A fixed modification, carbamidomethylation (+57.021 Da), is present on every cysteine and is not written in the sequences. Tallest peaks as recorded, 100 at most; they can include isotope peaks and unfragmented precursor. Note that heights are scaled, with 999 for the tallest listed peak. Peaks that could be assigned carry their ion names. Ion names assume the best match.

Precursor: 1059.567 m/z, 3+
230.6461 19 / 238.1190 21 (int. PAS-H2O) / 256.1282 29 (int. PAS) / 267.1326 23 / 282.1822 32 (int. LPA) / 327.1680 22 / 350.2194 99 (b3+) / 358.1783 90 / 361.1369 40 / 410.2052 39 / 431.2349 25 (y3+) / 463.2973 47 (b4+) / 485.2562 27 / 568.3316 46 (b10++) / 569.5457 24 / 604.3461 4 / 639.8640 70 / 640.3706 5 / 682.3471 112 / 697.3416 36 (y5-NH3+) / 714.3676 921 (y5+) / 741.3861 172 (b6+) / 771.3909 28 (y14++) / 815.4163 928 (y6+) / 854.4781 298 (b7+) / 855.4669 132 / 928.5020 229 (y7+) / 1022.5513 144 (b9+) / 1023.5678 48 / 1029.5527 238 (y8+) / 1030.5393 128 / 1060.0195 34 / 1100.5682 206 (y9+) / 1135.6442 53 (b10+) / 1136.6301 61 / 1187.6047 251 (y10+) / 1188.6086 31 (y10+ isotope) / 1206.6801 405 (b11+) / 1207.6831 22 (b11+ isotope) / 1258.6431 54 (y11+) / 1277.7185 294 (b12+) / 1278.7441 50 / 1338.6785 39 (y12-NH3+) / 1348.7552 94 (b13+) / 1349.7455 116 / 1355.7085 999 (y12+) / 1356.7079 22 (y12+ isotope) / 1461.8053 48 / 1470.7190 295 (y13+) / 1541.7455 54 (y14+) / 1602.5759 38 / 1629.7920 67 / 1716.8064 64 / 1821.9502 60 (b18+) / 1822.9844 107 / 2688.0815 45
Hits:
1. LVHIYDLPALAAALSSADPASATITPWQQR | confident, 99%
Formula: C144H226N38O43
Theoretical neutral mass: 3175.6666 Da
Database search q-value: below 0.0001
Organism: Sordaria macrospora
Measured neutral mass: 3175.679 Da
Order not shown by the fragments: L1-H3, Y5-D6, P8-A9, L14-S16, P26-W27, Q28-R30

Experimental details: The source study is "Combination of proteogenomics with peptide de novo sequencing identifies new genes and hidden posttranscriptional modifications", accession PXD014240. The sample was taken from Sordaria macrospora. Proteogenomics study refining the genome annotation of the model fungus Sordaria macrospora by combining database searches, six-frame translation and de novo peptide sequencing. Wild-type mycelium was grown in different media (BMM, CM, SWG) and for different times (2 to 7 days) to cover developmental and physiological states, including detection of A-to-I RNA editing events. Recorded for this sample: strain: R19027 (wild type); genotype: wild type; genome: PRJNA391581; material: mycelium; time: 7 days; medium: BMM liquid medium; method: trypsin digestion, pH 8. The protein sample was treated with trypsin for digestion.